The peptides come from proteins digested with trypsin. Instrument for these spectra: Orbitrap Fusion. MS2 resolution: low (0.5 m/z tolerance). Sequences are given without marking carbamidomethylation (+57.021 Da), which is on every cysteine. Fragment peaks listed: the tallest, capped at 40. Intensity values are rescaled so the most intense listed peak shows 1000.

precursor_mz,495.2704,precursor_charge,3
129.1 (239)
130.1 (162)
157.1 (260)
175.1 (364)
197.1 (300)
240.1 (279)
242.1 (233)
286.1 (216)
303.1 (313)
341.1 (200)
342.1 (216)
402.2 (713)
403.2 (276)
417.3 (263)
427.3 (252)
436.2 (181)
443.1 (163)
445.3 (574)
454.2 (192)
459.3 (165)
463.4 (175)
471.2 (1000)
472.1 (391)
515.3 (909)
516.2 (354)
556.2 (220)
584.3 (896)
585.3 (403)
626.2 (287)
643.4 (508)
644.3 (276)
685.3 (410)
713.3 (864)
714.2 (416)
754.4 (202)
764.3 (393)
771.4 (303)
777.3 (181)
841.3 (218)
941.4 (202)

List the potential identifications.
NRAELEQQLVQR
Certainty: near certain, 99%

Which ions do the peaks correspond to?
[(471.2, "b4+"), (515.3, "y4+"), (584.3, "b5+"), (713.3, "b6+"), (402.2, "y3+"), (643.4, "y5+"), (714.2, "b6+ isotope"), (685.3, "y11++"), (585.3, "b5+ isotope"), (472.1, "b4+ isotope"), (175.1, "y1+"), (516.2, "y4+ isotope"), (303.1, "y2+"), (771.4, "y6+"), (626.2, "y5-NH3+"), (403.2, "y3+ isotope"), (644.3, "y5+ isotope"), (157.1, "y1-H2O+"), (841.3, "b7+"), (342.1, "b3+"), (286.1, "y2-NH3+"), (454.2, "b4-NH3+")]